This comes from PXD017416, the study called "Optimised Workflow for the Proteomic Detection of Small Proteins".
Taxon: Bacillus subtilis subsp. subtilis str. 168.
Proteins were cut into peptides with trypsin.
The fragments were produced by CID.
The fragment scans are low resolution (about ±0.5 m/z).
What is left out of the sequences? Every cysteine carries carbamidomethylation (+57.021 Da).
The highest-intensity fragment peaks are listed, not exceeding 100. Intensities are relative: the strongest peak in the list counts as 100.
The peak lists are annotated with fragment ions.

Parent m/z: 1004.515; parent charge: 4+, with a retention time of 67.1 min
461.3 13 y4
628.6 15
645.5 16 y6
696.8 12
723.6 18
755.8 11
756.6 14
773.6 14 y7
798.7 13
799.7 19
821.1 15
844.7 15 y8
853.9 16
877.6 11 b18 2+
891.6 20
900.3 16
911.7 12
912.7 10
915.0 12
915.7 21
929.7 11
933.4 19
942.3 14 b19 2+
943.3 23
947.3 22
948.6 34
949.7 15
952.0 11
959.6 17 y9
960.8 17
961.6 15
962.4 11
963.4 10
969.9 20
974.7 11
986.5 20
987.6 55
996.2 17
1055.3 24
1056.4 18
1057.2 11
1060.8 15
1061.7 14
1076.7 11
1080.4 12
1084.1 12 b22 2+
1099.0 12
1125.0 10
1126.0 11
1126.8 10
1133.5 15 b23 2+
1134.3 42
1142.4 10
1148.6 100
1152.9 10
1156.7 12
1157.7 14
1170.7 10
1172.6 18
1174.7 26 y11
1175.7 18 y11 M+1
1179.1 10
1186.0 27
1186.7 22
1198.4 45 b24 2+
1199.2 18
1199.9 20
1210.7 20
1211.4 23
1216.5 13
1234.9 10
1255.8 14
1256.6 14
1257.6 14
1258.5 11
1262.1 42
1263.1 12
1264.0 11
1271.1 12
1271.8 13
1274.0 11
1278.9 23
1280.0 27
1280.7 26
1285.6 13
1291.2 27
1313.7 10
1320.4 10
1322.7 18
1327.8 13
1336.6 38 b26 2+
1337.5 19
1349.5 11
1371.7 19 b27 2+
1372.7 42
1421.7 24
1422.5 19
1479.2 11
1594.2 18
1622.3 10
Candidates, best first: {"VIGVGGGGNN[Deamidated]AVNRMIENEVQGVEYIAVNTDAQALNLSK": 0.30, "VIGVGGGGN[Deamidated]NAVNRMIENEVQGVEYIAVNTDAQALNLSK": 0.25, "VIGVGGGGNNAVN[Deamidated]RMIENEVQGVEYIAVNTDAQALNLSK": 0.25, "VIGVGGGGNNAVNRMIEN[Deamidated]EVQGVEYIAVNTDAQALNLSK": 0.10, "other": 0.10}
Taxon: Bacillus subtilis | Measured neutral mass: 4014.031 Da